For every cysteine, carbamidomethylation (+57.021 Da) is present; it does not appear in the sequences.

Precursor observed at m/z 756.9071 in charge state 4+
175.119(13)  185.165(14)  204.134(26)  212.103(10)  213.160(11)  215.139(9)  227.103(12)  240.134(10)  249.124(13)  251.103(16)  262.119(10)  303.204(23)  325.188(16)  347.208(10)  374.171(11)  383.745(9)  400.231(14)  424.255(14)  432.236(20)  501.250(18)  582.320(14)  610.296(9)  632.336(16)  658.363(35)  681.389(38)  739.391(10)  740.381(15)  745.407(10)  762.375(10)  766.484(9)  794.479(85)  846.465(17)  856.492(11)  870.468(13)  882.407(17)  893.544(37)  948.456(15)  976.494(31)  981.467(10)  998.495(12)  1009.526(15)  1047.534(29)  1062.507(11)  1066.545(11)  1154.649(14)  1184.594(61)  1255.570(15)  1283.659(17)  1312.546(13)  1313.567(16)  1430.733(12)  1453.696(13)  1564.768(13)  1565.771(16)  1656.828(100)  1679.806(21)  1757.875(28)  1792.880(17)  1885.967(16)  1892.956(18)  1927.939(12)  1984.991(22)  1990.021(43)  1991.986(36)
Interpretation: VLEKPNIVFGGITPEFVHASAAESEVVGK (0.99)
Modified residues: none
Formula: C138H218N34O42
Calculated monoisotopic mass: 3023.5968 Da
Error: +0.8 ppm
Intensity explained: 53%
Protein: FAD-binding PCMH-type domain-containing protein (g.42833, A0A1B6G9B1)
Position in protein: 444-472
Precursor neutral mass: 3023.599 Da
Matched peaks:
1656.83 y16+
794.48 b7+
1184.59 y12+
681.39 b6+
893.54 b8+
976.49 y10+
1047.53 y11+
1757.88 y17+
204.13 y2+
303.20 y3+
1984.99 y20+
1283.66 y13+
325.19 int. PNI
185.17 a2+
424.26 int. PNIV
1154.65 b11+
1927.94 y19+
227.10 int. PE
1430.73 y14+
213.16 b2+
374.17 int. PEF
1066.55 y21++
212.10 int. PN
262.12 int. FGG
766.48 a7+
610.30 int. PEFVH
215.14 int. IT

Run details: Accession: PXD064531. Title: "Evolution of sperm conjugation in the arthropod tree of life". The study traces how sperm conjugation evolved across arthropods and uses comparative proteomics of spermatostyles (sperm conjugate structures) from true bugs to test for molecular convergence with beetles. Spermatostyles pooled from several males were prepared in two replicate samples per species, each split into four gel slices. The digesting enzyme was trypsin. The data come from Orbitrap Fusion Lumos.